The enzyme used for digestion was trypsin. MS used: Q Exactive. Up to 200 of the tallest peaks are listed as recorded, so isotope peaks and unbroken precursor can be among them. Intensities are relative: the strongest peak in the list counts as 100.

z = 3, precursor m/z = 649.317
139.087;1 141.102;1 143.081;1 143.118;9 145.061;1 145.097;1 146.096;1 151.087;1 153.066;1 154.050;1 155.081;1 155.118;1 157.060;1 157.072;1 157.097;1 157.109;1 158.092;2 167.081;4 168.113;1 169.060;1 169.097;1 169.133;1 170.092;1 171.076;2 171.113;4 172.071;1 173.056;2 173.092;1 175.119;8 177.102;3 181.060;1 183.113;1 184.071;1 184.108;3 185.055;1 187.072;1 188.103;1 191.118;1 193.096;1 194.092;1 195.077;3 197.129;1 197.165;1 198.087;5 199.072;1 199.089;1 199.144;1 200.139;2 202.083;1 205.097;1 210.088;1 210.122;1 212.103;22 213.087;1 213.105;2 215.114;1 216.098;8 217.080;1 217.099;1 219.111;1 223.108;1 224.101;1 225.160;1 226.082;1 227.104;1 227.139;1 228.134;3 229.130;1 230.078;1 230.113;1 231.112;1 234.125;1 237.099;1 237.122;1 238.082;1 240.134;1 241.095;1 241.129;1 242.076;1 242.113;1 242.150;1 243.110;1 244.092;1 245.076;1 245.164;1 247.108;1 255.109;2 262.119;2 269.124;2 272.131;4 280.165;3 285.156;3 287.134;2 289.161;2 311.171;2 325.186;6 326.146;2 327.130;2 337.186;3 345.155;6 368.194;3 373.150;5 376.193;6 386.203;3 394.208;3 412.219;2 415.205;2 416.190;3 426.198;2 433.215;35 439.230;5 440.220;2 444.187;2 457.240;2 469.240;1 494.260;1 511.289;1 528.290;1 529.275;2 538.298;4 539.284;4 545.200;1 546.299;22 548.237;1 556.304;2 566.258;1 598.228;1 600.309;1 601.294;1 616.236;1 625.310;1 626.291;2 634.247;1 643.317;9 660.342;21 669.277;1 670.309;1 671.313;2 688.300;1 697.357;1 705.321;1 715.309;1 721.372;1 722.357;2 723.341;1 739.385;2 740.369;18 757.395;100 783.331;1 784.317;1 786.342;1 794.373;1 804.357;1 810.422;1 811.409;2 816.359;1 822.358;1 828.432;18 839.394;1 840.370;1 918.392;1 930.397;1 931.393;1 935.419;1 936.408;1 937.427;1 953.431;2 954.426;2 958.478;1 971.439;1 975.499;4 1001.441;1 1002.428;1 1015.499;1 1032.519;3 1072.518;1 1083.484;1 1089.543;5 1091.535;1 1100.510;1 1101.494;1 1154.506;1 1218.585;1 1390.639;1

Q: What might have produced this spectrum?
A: {"GLNTAVGDEGGFAPNLGSNR": "99%"}

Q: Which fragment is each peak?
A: 141.102 -> int. AP-CO, 143.118 -> a2, 145.061 -> int. GS, 145.097 -> int. TA-CO, 155.081 -> int. TA-H2O, 157.097 -> int. VG, 157.109 -> y1-H2O, 158.092 -> y1-NH3, 169.060 -> int. EG-H2O, 169.097 -> int. AP, 171.113 -> b2, 173.056 -> int. GD, 173.092 -> int. TA, 175.119 -> y1, 177.102 -> int. GF-CO, 184.071 -> int. SN-H2O, 184.108 -> int. PN-CO, 187.072 -> int. EG, 188.103 -> int. NT-CO, 191.118 -> int. FA-CO, 198.087 -> int. NT-H2O, 199.089 -> int. NT-H2O isotope, 200.139 -> int. LN-CO, 202.083 -> int. SN, 205.097 -> int. GF, 212.103 -> int. PN, 213.105 -> int. PN isotope, 216.098 -> int. NT, 217.080 -> int. DE-CO, 217.099 -> int. NT isotope, 219.111 -> int. FA, 226.082 -> int. EGG-H2O, 228.134 -> int. LN, 244.092 -> int. EGG, 245.076 -> int. DE, 262.119 -> int. GGF, 269.124 -> int. NTA-H2O, 285.156 -> b3, 287.134 -> int. NTA, 289.161 -> y2, 325.186 -> int. PNL, 368.194 -> b4-H2O, 376.193 -> y3, 386.203 -> b4, 415.205 -> y4-H2O, 416.190 -> y4-NH3, 433.215 -> y4, 439.230 -> b5-H2O, 457.240 -> b5, 469.240 -> int. PNLGS, 528.290 -> y5-H2O, 529.275 -> y5-NH3, 538.298 -> b6-H2O, 539.284 -> b6-NH3, 546.299 -> y5, 556.304 -> b6, 643.317 -> parent-H2O+++, 660.342 -> y6, 739.385 -> y7-H2O, 740.369 -> y7-NH3, 757.395 -> y7, 810.422 -> y8-H2O, 811.409 -> y8-NH3, 828.432 -> y8, 839.394 -> b9-H2O, 840.370 -> b9-NH3, 953.431 -> b11-H2O, 958.478 -> y9-NH3, 971.439 -> b11, 975.499 -> y9, 1015.499 -> y10-NH3, 1032.519 -> y10, 1072.518 -> y11-NH3, 1089.543 -> y11, 1100.510 -> b12-H2O, 1101.494 -> b12-NH3, 1218.585 -> y12, 1390.639 -> y14